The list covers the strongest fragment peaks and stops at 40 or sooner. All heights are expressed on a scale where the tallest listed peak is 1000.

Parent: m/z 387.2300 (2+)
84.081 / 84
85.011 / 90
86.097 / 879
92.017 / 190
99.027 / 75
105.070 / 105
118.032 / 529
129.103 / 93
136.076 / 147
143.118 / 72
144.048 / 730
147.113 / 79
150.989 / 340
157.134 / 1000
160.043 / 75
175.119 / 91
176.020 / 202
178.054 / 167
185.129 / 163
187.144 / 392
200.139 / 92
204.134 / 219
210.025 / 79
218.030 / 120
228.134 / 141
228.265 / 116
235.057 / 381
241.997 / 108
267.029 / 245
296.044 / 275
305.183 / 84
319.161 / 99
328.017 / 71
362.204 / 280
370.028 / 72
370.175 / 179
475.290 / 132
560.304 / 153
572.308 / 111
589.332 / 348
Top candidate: AINLGTGK
P(correct): 99%
Monoisotopic mass: 772.4443 Da
Precursor error: +1.5 ppm
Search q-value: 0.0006
Observed mass: 772.445 Da
Residues whose order the peaks leave open: A1-I2
Fragment matches: immonium K-NH3 = 84.08; immonium L/I = 86.10; y1-H2O = 129.10; y1 = 147.11; a2 = 157.13; b2 = 185.13; y2 = 204.13; y3 = 305.18; y4 = 362.20; y5 = 475.29; y6-NH3 = 572.31; y6 = 589.33

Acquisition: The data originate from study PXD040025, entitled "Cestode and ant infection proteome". Source species: Temnothorax nylanderi. Protease for the digest: trypsin. For these measurements the instrument was Q Exactive HF and fragmentation was done by HCD.